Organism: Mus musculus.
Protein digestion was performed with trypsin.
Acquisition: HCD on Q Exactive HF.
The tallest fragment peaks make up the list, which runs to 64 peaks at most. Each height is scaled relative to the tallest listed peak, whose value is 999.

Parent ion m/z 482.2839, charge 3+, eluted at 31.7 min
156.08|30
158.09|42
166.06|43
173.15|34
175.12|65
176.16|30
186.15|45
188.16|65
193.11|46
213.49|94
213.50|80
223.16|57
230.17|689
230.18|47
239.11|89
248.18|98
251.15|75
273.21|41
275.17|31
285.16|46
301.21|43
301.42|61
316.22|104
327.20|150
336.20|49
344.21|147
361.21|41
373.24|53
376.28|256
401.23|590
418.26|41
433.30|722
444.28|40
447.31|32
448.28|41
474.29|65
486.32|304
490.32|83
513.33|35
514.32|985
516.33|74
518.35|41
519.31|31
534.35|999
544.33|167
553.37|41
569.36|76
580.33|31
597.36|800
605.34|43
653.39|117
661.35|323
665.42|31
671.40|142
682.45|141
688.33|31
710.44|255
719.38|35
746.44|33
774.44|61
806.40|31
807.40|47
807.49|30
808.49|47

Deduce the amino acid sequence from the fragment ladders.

The neutral mass is 1443.830 Da for the 3+ precursor at m/z 482.2839.

Here is the y series, read from the C-terminus and starting from water plus a proton (19.018):
y1 376.28: +357.26 = K(+229.16)
y2 433.30: +57.02 = G
y3 534.35: +101.05 = T
y4 671.40: +137.05 = H
From the last y ion to the whole peptide (MH+): 773.44 = a stretch of undetermined residues

Take a proton (1.007) as the start and read the b series from the N-terminus:
b1 344.21: +343.20 = N with the terminal +229.16
b2 401.23: +57.02 = G
b3 514.32: +113.09 = L/I
b4 661.35: +147.03 = M(+15.99)
b5 774.44: +113.09 = L/I

The peptide [TMT6plex]-NGLM[Oxidation]LHTGK[TMT6plex] is the match, with a theoretical mass of 1443.827 Da. The ladders do not distinguish L from I.

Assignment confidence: 0.99
Assignments:
223.16 int LH-CO
230.17 intact tag
239.11 int HT
251.15 int LH
316.22 a1
327.20 y4-H2O^2
336.20 y4^2
344.21 b1
373.24 a2
376.28 y1
401.23 b2
433.30 y2
486.32 a3
514.32 b3
516.33 y3-H2O
534.35 y3
597.36 b4-CH4SO
653.39 y4-H2O
661.35 b4
671.40 y4
710.44 b5-CH4SO
746.44 a5
774.44 b5